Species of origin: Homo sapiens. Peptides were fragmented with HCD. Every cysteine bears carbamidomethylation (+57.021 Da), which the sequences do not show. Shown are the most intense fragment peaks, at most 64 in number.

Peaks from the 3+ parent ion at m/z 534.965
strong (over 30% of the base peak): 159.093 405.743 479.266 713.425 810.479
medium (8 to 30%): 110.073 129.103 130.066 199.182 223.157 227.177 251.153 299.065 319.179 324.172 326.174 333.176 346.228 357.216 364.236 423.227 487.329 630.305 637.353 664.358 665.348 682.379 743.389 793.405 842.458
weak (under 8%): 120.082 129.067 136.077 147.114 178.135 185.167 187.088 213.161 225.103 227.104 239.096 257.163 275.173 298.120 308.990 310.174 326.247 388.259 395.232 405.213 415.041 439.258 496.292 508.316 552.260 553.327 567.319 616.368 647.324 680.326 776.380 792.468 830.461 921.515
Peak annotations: y7 (810.479), b4 (479.266), y7 2+ (405.743), y6 (713.425), immonium W (159.093), b2 (251.153), int. IL-CO (199.182), b5-H2O 2+ (324.172), b5 (665.348), a2 (223.157), int. IL (227.177), int. PPEV (423.227), b5 2+ (333.176), b6 (793.405), immonium H (110.073), int. PEV (326.174), b3 (364.236), a5 (637.353), b3-H2O (346.228), y1-H2O (129.103), y6 2+ (357.216), y4 (487.329), int. PE (227.104), y3 (388.259), y1 (147.114), y8-NH3 (921.515), y2 (275.173), int. PEVI (439.258), y7-H2O (792.468), int. VI (213.161), y5 (616.368), y2-H2O (257.163), int. VI-CO (185.167), int. PEVIQ (567.319), b6-NH3 (776.380)
Best match: HILDWQPPEVIQK
Confidence: 99%
Monoisotopic mass: 1601.8566 Da
Share of listed intensity explained: 72%
Source protein: SEC14-like protein 3 (SEC14L3, Q9UDX4)
Precursor neutral mass: 1601.873 Da